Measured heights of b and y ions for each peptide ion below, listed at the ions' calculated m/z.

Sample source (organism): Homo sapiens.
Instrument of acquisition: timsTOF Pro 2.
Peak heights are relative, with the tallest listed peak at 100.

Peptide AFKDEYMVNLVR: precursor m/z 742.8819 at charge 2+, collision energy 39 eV
347.2078 = 44 (b3); 387.2714 = 52 (y3); 462.2347 = 76 (b4); 501.3144 = 42 (y4)
591.2773 = 58 (b5); 600.3828 = 50 (y5); 731.4233 = 100 (y6); 754.3406 = 58 (b6)
885.3811 = 39 (b7); 894.4866 = 6 (y7); 984.4495 = 16 (b8); 1023.5292 = 90 (y8)
1098.4924 = 65 (b9); 1138.5562 = 39 (y9); 1266.6511 = 38 (y10); 1413.7195 = 35 (y11)

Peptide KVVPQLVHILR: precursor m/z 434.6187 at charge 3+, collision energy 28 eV
401.2871 = 98 (y3); 488.3085 = 100 (y8^2); 538.3460 = 61 (y4); 552.3504 = 58 (b5)
637.4144 = 63 (y5); 665.4344 = 34 (b6); 750.4985 = 19 (y6); 878.5571 = 18 (y7)
975.6098 = 22 (y8)

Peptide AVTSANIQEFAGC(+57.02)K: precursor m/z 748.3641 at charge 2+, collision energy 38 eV
272.1605 = 25 (b3); 307.1435 = 25 (y2); 359.1925 = 26 (b4); 364.1649 = 26 (y3)
435.2020 = 20 (y4); 544.2725 = 14 (b6); 582.2704 = 43 (y5); 657.3566 = 34 (b7)
711.3130 = 97 (y6); 785.4152 = 16 (b8); 839.3716 = 100 (y7); 914.4578 = 24 (b9)
952.4557 = 31 (y8); 1061.5262 = 16 (b10); 1066.4987 = 20 (y9); 1132.5634 = 15 (b11)
1137.5358 = 10 (y10); 1224.5677 = 9 (y11); 1325.6155 = 19 (y12); 1424.6838 = 27 (y13)

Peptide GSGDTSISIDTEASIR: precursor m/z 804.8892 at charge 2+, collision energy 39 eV
375.2350 = 67 (y3); 505.1889 = 95 (b6); 791.3893 = 77 (y7); 904.4734 = 100 (y8)
991.5055 = 93 (y9); 1104.5895 = 58 (y10); 1191.6216 = 38 (y11)